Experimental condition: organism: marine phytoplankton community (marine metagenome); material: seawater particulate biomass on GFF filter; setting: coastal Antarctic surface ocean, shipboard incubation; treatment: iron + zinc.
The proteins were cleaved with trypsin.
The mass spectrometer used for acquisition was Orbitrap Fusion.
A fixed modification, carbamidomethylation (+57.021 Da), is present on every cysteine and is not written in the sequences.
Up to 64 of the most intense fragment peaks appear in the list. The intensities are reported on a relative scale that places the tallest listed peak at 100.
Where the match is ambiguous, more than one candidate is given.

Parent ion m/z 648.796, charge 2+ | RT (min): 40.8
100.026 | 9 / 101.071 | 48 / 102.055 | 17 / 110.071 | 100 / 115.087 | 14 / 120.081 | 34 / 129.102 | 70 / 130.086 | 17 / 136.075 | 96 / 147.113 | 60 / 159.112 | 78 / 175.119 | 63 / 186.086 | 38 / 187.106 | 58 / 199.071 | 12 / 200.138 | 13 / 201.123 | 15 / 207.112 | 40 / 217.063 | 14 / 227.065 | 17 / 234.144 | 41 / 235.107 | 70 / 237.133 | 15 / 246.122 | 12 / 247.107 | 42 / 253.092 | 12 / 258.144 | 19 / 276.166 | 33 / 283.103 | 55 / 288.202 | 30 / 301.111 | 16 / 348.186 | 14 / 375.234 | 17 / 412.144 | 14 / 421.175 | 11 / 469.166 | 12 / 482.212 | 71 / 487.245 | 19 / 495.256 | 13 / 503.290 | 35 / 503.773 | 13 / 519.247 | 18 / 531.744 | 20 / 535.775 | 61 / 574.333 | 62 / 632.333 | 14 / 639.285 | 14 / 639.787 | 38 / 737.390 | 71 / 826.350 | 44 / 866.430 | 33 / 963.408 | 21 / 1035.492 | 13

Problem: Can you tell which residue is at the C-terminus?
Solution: K, that is, lysine.

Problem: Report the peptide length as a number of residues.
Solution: It has 11 residues.

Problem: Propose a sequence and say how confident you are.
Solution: YAVHDSEFNSK
Probability: 99%

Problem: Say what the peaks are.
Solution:
H immonium 110.071
Y immonium 136.075
y8++ 482.212
b2 235.107
y1-H2O 129.102
y1 147.113
y7 826.350
y2 234.144
a2 207.112
precursor-H2O++ 639.787
F immonium 120.081
y8 963.408
y9++ 531.744
y1-NH3 130.086
E immonium 102.055
y3 348.186
y4 495.256
HDSE internal 469.166

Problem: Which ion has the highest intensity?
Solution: mz=110.071; ion=H immonium; description=the immonium ion of histidine